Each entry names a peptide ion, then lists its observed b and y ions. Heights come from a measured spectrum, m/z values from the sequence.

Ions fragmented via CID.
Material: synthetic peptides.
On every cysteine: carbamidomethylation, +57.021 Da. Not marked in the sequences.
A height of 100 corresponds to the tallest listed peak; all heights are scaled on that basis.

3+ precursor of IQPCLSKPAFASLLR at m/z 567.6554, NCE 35
175.119: 1 <y1>
201.147: 1 <y3 2+>
242.150: 8 <b2>
280.182: 1 <y5 2+>
288.203: 1 <y2>
339.203: 1 <b3>
389.235: 1 <y7 2+>
401.287: 1 <y3>
414.226: 1 <b7 2+>
437.761: 2 <y8 2+>
462.752: 1 <b8 2+>
498.271: 1 <b9 2+>
499.233: 1 <b4>
501.808: 1 <y9 2+>
545.324: 1 <y10 2+>
559.356: 1 <y5>
571.805: 1 <b10 2+>
601.866: 1 <y11 2+>
607.324: 1 <b11 2+>
612.317: 1 <b5>
650.840: 1 <b12 2+>
681.882: 1 <y12 2+>
699.349: 1 <b6>
706.425: 1 <y6>
707.382: 1 <b13 2+>
730.408: 100 <y13 2+>
777.462: 1 <y7>
827.444: 1 <b7>
874.515: 1 <y8>
924.497: 1 <b8>
995.534: 1 <b9>
1002.609: 1 <y9>
1089.641: 1 <y10>
1142.603: 1 <b10>
1202.726: 1 <y11>

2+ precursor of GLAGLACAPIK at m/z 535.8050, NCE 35
171.113: 5 <b2>
242.150: 10 <b3>
260.197: 2 <y2>
294.662: 2 <y5 2+>
299.171: 8 <b4>
330.181: 2 <y6 2+>
357.250: 20 <y3>
386.723: 5 <y7 2+>
412.255: 55 <b5>
415.234: 2 <y8 2+>
428.287: 24 <y4>
450.752: 53 <y9 2+>
483.293: 32 <b6>
507.294: 71 <y10 2+>
588.317: 37 <y5>
643.323: 11 <b7>
659.354: 100 <y6>
714.360: 17 <b8>
772.439: 11 <y7>
811.413: 6 <b9>
829.460: 30 <y8>
900.497: 13 <y9>
924.497: 15 <b10>

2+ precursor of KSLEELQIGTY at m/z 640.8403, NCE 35
182.081: 6 <y1>
216.134: 1 <b2>
283.129: 19 <y2>
294.155: 1 <b5 2+>
329.218: 3 <b3>
340.150: 25 <y3>
350.697: 1 <b6 2+>
453.234: 30 <y4>
458.261: 13 <b4>
471.269: 3 <b8 2+>
499.779: 8 <b9 2+>
550.303: 100 <b10 2+>
581.293: 28 <y5>
587.304: 20 <b5>
694.377: 16 <y6>
700.388: 40 <b6>
823.420: 6 <y7>
828.446: 66 <b7>
941.530: 93 <b8>
952.462: 5 <y8>
998.552: 30 <b9>
1065.546: 1 <y9>
1099.599: 31 <b10>
1152.578: 1 <y10>

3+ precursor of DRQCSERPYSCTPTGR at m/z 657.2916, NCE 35
232.140: 1 <y2>
266.148: 2 <y5 2+>
272.135: 14 <b2>
324.132: 2 <b5 2+>
333.188: 3 <y3>
346.163: 1 <y6 2+>
400.194: 9 <b3>
430.241: 36 <y4>
466.704: 69 <b7 2+>
471.211: 6 <y8 2+>
515.230: 7 <b8 2+>
519.737: 19 <y9 2+>
531.289: 23 <y5>
560.225: 16 <b4>
597.788: 49 <y10 2+>
640.278: 38 <b10 2+>
647.257: 21 <b5>
662.309: 8 <y11 2+>
691.319: 28 <y6>
705.825: 29 <y12 2+>
720.293: 15 <b11 2+>
770.817: 30 <b12 2+>
776.299: 37 <b6>
778.351: 50 <y7>
785.840: 62 <y13 2+>
819.343: 8 <b13 2+>
849.870: 90 <y14 2+>
869.867: 36 <b14 2+>
898.378: 63 <b15 2+>
927.920: 4 <y15 2+>
932.400: 4 <b7>
941.415: 16 <y8>
1029.453: 2 <b8>
1038.467: 100 <y9>
1192.516: 1 <b9>
1194.568: 1 <y10>
1279.548: 1 <b10>
1323.611: 1 <y11>

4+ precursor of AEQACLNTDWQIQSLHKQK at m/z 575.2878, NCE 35
201.087: 38 <b2>
202.137: 4 <y3 2+>
218.475: 1 <y5 3+>
247.485: 1 <y6 3+>
275.171: 1 <y2>
290.171: 1 <y7 3+>
327.208: 1 <y5 2+>
329.146: 20 <b3>
370.724: 5 <y6 2+>
400.183: 18 <b4>
403.266: 2 <y3>
432.579: 12 <y10 3+>
434.754: 5 <y7 2+>
470.921: 6 <y11 3+>
491.296: 14 <y8 2+>
504.604: 20 <y12 3+>
540.325: 4 <y4>
542.618: 37 <y13 3+>
555.325: 24 <y9 2+>
560.213: 62 <b5>
580.313: 1 <y14 3+>
633.656: 32 <y15 3+>
648.365: 43 <y10 2+>
653.409: 3 <y5>
673.297: 16 <b6>
675.327: 3 <b17 3+>
700.021: 73 <y17 3+>
705.878: 33 <y11 2+>
740.441: 7 <y6>
743.036: 3 <y18 3+>
756.402: 100 <y12 2+>
787.340: 11 <b7>
813.423: 81 <y13 2+>
868.500: 1 <y7>
869.965: 14 <y14 2+>
888.388: 1 <b8>
948.439: 1 <b16 2+>
981.584: 1 <y8>
985.499: 1 <y16 2+>
1003.415: 5 <b9>
1012.486: 1 <b17 2+>
1049.529: 1 <y17 2+>
1076.516: 1 <b18 2+>
1109.643: 1 <y9>
1114.050: 1 <y18 2+>
1189.494: 1 <b10>
1317.553: 1 <b11>
1410.749: 1 <y11>

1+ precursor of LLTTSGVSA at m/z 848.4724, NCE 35
276.155: 1 <y3>
328.223: 1 <b3>
333.177: 1 <y4>
420.209: 4 <y5>
429.271: 2 <b4>
516.303: 5 <b5>
521.257: 10 <y6>
573.324: 11 <b6>
622.304: 18 <y7>
672.393: 100 <b7>
759.425: 36 <b8>

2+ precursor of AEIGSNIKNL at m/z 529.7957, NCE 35
201.087: 32 <b2>
246.145: 32 <y2>
301.187: 1 <y5 2+>
314.171: 19 <b3>
371.193: 6 <b4>
373.214: 1 <y7 2+>
374.240: 43 <y3>
407.227: 4 <b8 2+>
429.756: 100 <y8 2+>
458.225: 6 <b5>
464.248: 76 <b9 2+>
487.324: 11 <y4>
494.277: 5 <y9 2+>
572.267: 6 <b6>
601.367: 10 <y5>
685.352: 47 <b7>
688.399: 17 <y6>
745.420: 75 <y7>
813.446: 63 <b8>
858.504: 57 <y8>
927.489: 25 <b9>
987.547: 1 <y9>

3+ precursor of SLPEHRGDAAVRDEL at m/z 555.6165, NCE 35
201.123: 5 <b2>
261.145: 1 <y2>
266.640: 1 <y4 2+>
298.176: 1 <b3>
316.174: 1 <y5 2+>
351.693: 1 <y6 2+>
360.693: 1 <b6 2+>
376.171: 1 <y3>
387.211: 1 <y7 2+>
389.204: 1 <b7 2+>
427.219: 1 <b4>
444.725: 1 <y8 2+>
446.717: 3 <b8 2+>
473.235: 1 <y9 2+>
482.236: 1 <b9 2+>
517.754: 2 <b10 2+>
532.273: 1 <y4>
551.286: 1 <y10 2+>
564.278: 1 <b5>
567.289: 1 <b11 2+>
619.815: 9 <y11 2+>
631.341: 1 <y5>
645.339: 1 <b12 2+>
684.337: 4 <y12 2+>
702.378: 1 <y6>
720.379: 1 <b6>
732.863: 100 <y13 2+>
767.374: 1 <b14 2+>
773.415: 5 <y7>
777.400: 1 <b7>
789.405: 1 <y14 2+>
888.442: 1 <y8>
892.427: 1 <b8>
945.464: 1 <y9>
963.464: 1 <b9>
1034.501: 1 <b10>

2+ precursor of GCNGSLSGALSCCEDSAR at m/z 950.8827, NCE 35
332.102: 2 <b3>
333.188: 7 <y3>
389.124: 3 <b4>
448.215: 7 <y4>
476.156: 2 <b5>
549.221: 1 <y9 2+>
577.258: 6 <y5>
589.240: 5 <b6>
613.250: 2 <y11 2+>
676.272: 6 <b7>
713.308: 1 <y13 2+>
733.293: 2 <b8>
737.288: 19 <y6>
785.335: 5 <y15 2+>
804.331: 9 <b9>
842.357: 17 <y16 2+>
897.319: 40 <y7>
917.415: 19 <b10>
984.351: 100 <y8>
1004.447: 6 <b11>
1097.435: 53 <y9>
1164.477: 3 <b12>
1168.472: 16 <y10>
1225.494: 55 <y11>
1312.526: 60 <y12>
1324.508: 2 <b13>
1425.610: 16 <y13>
1453.550: 3 <b14>
1512.642: 5 <y14>
1568.577: 6 <b15>
1569.663: 13 <y15>
1655.609: 2 <b16>
1683.706: 2 <y16>
1726.647: 2 <b17>